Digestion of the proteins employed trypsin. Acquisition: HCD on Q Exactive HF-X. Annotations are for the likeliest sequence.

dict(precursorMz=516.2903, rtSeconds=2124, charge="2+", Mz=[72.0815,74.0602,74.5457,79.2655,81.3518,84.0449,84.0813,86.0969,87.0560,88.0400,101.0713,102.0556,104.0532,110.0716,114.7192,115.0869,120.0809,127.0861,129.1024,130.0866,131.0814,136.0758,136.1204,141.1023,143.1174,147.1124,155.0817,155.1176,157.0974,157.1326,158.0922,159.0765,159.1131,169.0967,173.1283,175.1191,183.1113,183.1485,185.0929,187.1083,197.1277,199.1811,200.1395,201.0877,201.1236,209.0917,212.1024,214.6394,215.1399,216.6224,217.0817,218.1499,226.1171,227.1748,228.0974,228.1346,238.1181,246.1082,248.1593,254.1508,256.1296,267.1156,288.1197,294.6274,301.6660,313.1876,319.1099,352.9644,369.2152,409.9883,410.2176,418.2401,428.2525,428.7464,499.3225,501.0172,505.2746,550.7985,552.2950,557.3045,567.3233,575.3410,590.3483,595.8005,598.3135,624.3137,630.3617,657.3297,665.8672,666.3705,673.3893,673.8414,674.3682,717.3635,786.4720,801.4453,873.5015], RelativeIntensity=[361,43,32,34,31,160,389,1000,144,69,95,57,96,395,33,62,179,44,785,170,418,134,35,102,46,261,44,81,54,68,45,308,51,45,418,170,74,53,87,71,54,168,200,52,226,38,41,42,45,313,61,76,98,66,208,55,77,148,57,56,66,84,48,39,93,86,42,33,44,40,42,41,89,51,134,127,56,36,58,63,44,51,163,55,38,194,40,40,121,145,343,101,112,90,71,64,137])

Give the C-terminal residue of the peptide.
That is lysine (K).

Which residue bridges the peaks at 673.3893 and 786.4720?
The observed gap, 113.0827, agrees with the residue mass of leucine or isoleucine (L/I), 113.0841.

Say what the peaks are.
immonium K-NH3 84.0813, immonium L/I 86.0969, y1-H2O+ 129.1024, y1-NH3+ 130.0866, a2+ 131.0814, y1+ 147.1124, b2+ 159.0765, y2-H2O+ 200.1395, y2-NH3+ 201.1236, y2+ 218.1499, b3-H2O+ 228.0974, int. SPA-H2O 238.1181, b3+ 246.1082, int. SPA 256.1296, int. SPAL 369.2152, y9-H2O++ 428.2525, y9-NH3++ 428.7464, y5+ 499.3225, y7+ 673.3893, y8+ 786.4720, y9+ 873.5015

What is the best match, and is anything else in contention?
{"SASLSSPALAK": "secure, 99%"}